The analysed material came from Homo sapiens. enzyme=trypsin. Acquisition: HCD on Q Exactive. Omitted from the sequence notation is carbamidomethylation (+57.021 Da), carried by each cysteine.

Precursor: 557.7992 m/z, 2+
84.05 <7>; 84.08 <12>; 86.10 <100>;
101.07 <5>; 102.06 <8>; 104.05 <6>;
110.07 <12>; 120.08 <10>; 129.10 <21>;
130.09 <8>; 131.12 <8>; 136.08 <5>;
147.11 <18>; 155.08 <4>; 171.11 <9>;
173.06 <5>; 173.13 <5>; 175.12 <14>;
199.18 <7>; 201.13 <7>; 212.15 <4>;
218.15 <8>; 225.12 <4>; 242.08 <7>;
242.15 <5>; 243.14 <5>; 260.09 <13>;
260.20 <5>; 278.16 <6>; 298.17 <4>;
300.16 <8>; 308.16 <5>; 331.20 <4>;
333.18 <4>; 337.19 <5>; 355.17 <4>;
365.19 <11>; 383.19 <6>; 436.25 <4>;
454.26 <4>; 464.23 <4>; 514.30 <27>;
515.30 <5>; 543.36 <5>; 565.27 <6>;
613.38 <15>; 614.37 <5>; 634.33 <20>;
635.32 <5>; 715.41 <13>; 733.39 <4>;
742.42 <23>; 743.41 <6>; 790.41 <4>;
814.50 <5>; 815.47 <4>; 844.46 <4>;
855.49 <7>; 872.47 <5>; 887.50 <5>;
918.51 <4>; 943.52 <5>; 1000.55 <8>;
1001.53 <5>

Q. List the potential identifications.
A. DGSLEVPLER
Certainty: 99%

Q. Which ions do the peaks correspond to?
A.
86.10,Imm-L/I
514.30,y(4)
742.42,y(6)
613.38,y(5)
175.12,y(1)
260.09,b(3)
102.06,Imm-E
242.08,b(3)-H2O
84.05,Imm-E-H2O
173.06,b(2)
355.17,b(4)-H2O

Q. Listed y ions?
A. y1, y4, y5 and y6.

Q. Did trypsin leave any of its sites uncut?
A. There are none.